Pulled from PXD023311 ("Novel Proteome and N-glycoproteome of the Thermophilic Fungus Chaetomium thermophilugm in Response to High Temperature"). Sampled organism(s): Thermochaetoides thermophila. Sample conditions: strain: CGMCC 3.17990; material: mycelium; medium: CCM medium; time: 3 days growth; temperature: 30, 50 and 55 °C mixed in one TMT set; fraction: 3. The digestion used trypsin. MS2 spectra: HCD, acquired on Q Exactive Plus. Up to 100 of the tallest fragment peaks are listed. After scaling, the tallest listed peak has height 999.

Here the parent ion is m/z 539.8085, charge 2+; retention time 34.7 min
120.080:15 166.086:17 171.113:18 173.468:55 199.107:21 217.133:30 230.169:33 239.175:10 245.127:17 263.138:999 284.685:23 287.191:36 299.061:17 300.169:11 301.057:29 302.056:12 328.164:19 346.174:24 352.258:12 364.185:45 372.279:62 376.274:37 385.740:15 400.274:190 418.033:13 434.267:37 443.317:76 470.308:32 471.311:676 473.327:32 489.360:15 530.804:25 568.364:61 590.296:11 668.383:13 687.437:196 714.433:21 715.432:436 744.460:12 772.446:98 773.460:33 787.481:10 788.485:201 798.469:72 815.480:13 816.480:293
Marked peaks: 166.086 -> y1 | 263.138 -> y2 | 364.185 -> y3 | 287.191 -> b1 | 400.274 -> b2 | 471.311 -> b3 | 568.364 -> b4 | 715.432 -> b5 | 816.480 -> b6 | 245.127 -> y2-H2O | 346.174 -> y3-H2O | 590.296 -> y5-H2O | 798.469 -> b6-H2O | 372.279 -> a2 | 443.317 -> a3 | 687.437 -> a5 | 788.485 -> a6 | 530.804 -> precursor-H2O²⁺ | 171.113 -> internal-TP-CO | 199.107 -> internal-TP | 120.080 -> immonium F | 230.169 -> intact tag
First choice: [+229.1629]-GLAPFTPF
Posterior probability: 0.99
Elemental formula: C51[13C]4H80N9[15N]O12
Error: -3.5 ppm
Bond coverage: 7 of 7
Protein: Isoleucine--tRNA ligase, cytoplasmic (CTHT_0007350, G0RYN8)
Species: Chaetomium thermophilum
Neutral mass: 1077.602 Da